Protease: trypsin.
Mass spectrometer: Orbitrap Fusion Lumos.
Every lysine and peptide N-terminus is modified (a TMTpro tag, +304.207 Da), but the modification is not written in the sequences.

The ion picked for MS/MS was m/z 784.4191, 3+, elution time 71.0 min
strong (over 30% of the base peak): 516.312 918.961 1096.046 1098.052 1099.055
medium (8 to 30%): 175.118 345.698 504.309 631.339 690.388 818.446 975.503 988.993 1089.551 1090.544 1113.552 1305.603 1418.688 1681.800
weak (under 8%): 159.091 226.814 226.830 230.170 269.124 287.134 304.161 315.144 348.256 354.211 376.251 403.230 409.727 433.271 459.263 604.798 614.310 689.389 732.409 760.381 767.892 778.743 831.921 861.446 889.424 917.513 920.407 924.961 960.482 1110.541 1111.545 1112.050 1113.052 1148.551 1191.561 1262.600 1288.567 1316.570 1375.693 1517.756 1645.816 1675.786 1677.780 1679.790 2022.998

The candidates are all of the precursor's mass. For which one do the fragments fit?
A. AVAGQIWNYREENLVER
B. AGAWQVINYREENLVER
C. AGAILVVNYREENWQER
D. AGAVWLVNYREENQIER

AGAWQVINYREENLVER (B).

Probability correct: 99%
Matched peaks:
159.091,imm W
175.118,y1
287.134,y2-NH3
304.161,y2
315.144,int(GAW)
348.256,a1
376.251,b1
403.230,y3
433.271,b2
504.309,b3
516.312,y4
690.388,b4
732.409,b10 2+
778.743,p-NH3 3+
818.446,b5
861.446,b12 2+
917.513,b6